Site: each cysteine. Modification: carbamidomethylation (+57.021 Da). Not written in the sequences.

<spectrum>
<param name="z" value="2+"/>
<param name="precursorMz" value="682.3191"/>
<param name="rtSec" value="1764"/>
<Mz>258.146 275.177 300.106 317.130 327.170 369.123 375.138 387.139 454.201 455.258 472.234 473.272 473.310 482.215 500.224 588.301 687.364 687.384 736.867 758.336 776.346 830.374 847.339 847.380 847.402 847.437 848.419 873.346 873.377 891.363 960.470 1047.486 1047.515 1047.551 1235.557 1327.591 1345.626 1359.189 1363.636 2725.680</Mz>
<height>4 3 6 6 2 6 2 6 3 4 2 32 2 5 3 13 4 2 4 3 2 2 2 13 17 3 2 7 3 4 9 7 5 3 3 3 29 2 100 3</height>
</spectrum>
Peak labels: y2 (275.177) | y4 (473.272) | y5 (588.301) | y6 (687.364) | y7 (847.402) | y8 (960.470) | y9 (1047.515) | y11 (1235.557) | b3 (317.130) | b7 (776.346) | b8 (891.363) | y2-NH3 (258.146) | y4-H2O (455.258) | y7-NH3 (830.374) | y8-NH3++ (472.234) | b3-NH3 (300.106) | b4-NH3 (387.139) | b5-NH3 (500.224) | b7-H2O (758.336) | b8-H2O (873.346) | precursor (1363.636)
First choice: QGMSLCVDPTQK
ID confidence: 0.99
Precursor mass error: -2.6 ppm | Bond coverage: 8 of 11 | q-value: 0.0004 | Source protein: C-C motif chemokine 8 (Ccl8, Q9Z121) | Protein positions: 68-79 | Species: Mus musculus | Residues the ladder does not order: G2-M3, P9-T10, Q11-K12

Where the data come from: Sample origin: Mus musculus. Conditions of this sample: material: urine. Digested with trypsin. Note that the instrument was TripleTOF 5600.